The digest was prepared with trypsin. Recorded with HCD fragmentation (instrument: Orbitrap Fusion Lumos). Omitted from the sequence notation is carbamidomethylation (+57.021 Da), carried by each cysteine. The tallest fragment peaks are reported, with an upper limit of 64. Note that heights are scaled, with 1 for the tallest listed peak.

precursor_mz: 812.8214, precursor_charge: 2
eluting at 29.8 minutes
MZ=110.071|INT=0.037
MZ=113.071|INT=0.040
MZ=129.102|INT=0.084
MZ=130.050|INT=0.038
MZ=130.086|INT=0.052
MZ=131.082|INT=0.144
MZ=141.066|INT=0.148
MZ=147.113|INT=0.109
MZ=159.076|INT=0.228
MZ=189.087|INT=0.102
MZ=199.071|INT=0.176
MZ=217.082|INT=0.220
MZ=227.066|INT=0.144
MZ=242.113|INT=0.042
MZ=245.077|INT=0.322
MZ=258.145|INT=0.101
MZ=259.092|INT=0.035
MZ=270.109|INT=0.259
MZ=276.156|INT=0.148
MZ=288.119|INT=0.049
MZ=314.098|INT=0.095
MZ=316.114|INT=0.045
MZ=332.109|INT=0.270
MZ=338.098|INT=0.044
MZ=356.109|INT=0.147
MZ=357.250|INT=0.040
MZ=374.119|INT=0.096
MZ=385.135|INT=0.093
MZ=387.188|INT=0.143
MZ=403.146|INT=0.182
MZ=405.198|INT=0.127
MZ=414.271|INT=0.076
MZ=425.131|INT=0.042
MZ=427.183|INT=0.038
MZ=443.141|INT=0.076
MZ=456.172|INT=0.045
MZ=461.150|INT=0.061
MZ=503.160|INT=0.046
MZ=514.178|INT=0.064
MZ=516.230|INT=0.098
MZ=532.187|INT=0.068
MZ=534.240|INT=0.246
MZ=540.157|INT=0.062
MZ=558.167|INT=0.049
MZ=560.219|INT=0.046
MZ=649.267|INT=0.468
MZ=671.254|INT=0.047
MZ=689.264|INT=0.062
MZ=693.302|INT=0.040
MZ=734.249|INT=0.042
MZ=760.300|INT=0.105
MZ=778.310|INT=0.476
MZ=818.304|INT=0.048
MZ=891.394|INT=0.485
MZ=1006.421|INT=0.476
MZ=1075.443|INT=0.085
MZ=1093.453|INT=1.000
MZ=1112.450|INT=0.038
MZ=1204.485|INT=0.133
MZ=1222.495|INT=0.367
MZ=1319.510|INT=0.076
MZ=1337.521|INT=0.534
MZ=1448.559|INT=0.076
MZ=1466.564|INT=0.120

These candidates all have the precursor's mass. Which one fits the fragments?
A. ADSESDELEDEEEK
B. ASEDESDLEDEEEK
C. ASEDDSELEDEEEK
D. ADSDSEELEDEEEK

ASEDESDLEDEEEK, labeled B. Matched b and y ions stand at 10 for A, 17 for B, 14 for C and 8 for D.

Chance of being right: 0.99
Labelled peaks:
147.113 → y1
276.156 → y2
405.198 → y3
534.240 → y4
649.267 → y5
778.310 → y6
891.394 → y7
1006.421 → y8
1093.453 → y9
1222.495 → y10
1337.521 → y11
1466.564 → y12
159.076 → b2
288.119 → b3
403.146 → b4
532.187 → b5
734.249 → b7
129.102 → y1-H2O
130.086 → y1-NH3
258.145 → y2-H2O
387.188 → y3-H2O
516.230 → y4-H2O
760.300 → y6-H2O
1075.443 → y9-H2O
1204.485 → y10-H2O
1319.510 → y11-H2O
1448.559 → y12-H2O
141.066 → b2-H2O
270.109 → b3-H2O
385.135 → b4-H2O
514.178 → b5-H2O
131.082 → a2
189.087 → int. SE-CO
199.071 → int. SE-H2O
217.082 → int. SE
227.066 → int. ED-H2O
245.077 → int. ED
259.092 → int. EE
314.098 → int. SED-H2O
332.109 → int. SED
356.109 → int. EDE-H2O
374.119 → int. EDE
461.150 → int. SEDE
503.160 → int. EDEE